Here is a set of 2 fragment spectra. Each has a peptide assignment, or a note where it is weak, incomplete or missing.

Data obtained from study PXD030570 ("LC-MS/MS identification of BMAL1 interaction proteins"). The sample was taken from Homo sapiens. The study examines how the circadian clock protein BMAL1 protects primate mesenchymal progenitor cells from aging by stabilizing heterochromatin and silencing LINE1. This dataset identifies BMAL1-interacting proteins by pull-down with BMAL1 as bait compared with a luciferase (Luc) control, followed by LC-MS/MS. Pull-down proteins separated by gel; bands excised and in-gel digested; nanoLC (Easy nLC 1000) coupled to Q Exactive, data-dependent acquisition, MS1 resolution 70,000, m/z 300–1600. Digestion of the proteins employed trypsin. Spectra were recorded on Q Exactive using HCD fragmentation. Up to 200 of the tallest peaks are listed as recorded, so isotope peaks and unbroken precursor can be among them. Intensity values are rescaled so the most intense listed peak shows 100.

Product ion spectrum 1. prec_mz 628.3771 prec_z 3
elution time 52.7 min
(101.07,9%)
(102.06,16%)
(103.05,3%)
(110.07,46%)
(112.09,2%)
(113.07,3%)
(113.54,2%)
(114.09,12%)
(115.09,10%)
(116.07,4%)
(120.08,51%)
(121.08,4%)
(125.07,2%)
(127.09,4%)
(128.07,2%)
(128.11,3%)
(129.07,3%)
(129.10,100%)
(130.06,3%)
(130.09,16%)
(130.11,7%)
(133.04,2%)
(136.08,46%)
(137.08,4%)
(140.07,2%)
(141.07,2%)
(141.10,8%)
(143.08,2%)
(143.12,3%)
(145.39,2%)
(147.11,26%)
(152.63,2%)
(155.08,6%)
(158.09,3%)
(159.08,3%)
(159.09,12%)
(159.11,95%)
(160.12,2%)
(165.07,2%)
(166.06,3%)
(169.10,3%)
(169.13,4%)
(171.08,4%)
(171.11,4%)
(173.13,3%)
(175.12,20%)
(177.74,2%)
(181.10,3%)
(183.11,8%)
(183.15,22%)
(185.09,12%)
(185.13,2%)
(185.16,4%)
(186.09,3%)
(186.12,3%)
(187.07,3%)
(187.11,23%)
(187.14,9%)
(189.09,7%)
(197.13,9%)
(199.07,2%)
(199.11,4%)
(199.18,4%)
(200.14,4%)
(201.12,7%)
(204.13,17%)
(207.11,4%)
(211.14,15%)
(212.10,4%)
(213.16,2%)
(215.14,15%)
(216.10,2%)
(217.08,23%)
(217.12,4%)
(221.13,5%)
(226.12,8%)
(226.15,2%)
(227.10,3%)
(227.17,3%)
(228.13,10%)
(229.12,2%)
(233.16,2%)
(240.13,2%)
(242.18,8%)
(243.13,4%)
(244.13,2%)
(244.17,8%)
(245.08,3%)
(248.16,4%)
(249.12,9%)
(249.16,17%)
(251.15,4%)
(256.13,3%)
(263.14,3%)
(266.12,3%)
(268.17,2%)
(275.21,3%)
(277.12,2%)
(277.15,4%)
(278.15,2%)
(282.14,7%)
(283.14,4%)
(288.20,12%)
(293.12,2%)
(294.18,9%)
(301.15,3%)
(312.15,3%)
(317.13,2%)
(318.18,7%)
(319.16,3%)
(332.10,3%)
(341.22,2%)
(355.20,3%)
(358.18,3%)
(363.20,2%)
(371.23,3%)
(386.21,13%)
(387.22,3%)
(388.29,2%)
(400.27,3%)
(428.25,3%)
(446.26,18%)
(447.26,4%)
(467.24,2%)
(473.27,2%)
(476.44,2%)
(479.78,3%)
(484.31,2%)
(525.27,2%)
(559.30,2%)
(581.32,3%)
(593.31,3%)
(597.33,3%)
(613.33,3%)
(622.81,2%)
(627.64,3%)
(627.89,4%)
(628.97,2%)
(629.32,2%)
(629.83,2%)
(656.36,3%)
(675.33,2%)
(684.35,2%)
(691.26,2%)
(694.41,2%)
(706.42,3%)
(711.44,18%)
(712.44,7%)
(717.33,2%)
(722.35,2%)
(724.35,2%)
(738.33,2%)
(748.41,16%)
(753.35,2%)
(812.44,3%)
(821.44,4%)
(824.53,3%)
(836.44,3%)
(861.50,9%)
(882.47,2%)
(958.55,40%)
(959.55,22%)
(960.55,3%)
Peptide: LKEIINITPLGSSELKK [0.90]
Modified residues: none
Chemical formula: C85H151N21O26
Mass error: -2.4 ppm
Order taken from the database: L1-K2, I5-N6, G11-E14
Fragment annotation: imm. E = 102.06, y(1)-H2O = 129.10, y(1)-NH3 = 130.09, y(1)-H2O M+1 = 130.11, y(1) = 147.11, b(2) = 242.18, y(2) = 275.21, b(3) = 371.23, y(3) = 388.29, y(9)++ = 479.78, b(4) = 484.31, b(6)-NH3 = 694.41, b(6) = 711.44, y(7) = 748.41, b(7) = 824.53, y(8) = 861.50, y(9) = 958.55, y(9) M+1 = 959.55, y(9) M+2 = 960.55

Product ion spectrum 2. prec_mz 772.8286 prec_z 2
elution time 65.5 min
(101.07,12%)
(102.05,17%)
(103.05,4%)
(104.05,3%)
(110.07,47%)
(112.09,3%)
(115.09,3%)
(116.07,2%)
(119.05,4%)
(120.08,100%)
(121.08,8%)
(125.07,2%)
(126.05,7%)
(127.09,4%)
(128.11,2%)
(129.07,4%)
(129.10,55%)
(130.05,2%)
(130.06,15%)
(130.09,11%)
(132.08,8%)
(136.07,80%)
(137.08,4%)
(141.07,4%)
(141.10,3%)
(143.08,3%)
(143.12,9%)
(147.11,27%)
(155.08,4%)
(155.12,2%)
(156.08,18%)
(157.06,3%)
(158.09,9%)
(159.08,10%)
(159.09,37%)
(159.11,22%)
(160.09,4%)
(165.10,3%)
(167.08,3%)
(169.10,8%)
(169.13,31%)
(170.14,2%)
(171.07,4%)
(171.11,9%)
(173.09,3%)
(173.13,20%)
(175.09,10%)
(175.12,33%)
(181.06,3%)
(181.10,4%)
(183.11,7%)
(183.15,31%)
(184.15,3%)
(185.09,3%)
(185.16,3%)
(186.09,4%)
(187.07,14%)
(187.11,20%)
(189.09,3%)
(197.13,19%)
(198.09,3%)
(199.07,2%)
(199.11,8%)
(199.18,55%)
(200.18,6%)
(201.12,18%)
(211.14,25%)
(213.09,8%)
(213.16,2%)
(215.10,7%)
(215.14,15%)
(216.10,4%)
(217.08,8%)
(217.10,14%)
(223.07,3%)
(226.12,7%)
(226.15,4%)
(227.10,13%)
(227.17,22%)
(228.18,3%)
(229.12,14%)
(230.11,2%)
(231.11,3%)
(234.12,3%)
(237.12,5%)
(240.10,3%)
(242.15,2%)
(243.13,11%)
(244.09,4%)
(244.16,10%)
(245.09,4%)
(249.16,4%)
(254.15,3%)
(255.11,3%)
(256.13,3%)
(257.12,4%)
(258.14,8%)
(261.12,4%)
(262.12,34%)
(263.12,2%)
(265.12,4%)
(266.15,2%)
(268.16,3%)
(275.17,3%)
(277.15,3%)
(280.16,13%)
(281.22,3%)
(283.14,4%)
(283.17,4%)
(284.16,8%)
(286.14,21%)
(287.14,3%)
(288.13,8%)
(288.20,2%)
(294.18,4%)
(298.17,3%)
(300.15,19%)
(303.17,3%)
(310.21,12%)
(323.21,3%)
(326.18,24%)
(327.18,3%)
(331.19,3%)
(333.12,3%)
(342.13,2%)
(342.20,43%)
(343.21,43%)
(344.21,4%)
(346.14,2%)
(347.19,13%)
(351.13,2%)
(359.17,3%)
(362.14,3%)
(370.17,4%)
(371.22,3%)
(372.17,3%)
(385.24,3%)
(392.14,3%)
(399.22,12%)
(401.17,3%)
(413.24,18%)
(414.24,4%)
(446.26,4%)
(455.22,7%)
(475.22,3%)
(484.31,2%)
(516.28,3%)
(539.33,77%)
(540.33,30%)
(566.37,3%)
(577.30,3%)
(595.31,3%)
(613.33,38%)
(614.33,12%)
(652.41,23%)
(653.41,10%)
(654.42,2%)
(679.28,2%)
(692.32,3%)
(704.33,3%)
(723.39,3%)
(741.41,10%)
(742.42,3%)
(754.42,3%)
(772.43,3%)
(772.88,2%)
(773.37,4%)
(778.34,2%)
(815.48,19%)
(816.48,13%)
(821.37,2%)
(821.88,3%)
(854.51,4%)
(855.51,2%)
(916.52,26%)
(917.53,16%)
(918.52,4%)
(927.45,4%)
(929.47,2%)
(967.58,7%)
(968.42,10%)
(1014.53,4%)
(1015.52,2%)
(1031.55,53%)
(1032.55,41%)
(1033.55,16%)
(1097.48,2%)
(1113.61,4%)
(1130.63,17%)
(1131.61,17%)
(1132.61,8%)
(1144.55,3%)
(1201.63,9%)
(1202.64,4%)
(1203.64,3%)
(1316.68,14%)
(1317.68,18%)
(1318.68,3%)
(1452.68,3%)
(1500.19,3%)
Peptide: FNADEFEDMVAEK [0.35]
Fragment annotation: imm. E = 102.05, imm. M = 104.05, imm. F = 120.08, imm. F M+1 = 121.08, y(1)-H2O = 129.10, y(1)-NH3 = 130.09, y(1) = 147.11, a(2) = 234.12, b(2)-NH3 = 245.09, y(2)-H2O = 258.14, b(2) = 262.12, b(2) M+1 = 263.12, y(3) = 347.19, y(4) = 446.26, y(5) = 577.30, y(6) = 692.32, y(7) = 821.37, y(8) = 968.42, y(9) = 1097.48
Probable co-eluting peptide: LLDAVDTYIPVPAR [z=2] - y(1) = 175.12, b(2) = 227.17, b(3) = 342.20, y(3) = 343.21, b(4) = 413.24, y(5) = 539.33, y(6) = 652.41, y(7) = 815.48, y(8) = 916.52, y(9) = 1031.55, y(12) = 1316.68